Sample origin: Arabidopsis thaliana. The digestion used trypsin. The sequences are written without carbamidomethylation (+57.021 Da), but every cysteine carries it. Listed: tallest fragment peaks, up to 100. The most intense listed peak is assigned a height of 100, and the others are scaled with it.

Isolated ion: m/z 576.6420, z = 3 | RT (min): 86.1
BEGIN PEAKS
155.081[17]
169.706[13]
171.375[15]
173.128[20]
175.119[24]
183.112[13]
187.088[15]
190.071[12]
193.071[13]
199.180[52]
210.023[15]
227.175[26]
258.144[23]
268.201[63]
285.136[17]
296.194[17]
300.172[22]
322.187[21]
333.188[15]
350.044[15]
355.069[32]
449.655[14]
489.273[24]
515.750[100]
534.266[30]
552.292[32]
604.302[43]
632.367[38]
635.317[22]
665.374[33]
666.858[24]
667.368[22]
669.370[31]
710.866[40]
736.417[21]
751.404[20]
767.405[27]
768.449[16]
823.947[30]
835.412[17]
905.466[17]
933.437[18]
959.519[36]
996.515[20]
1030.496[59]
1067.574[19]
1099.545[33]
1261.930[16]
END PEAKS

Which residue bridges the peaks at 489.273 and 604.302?
Observed difference: 115.029. Matching residue: aspartate (D). Residue mass: 115.027.

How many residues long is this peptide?
17 residues long.

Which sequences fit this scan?
HFPGILASTSIDGGSIR
Match probability: 99%
Competing matches: none

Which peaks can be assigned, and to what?
604.30 y6, 665.37 b6, 552.29 b5, 489.27 y5, 175.12 y1, 736.42 b7, 905.47 y9, 285.14 b2, 333.19 b6^2

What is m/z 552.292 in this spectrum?
The peak at m/z 552.292 belongs to b5, i.e. the first 5 residues (HFPGI), charge 1+.

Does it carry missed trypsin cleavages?
None.

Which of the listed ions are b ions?
b2, b5, b6 and b7.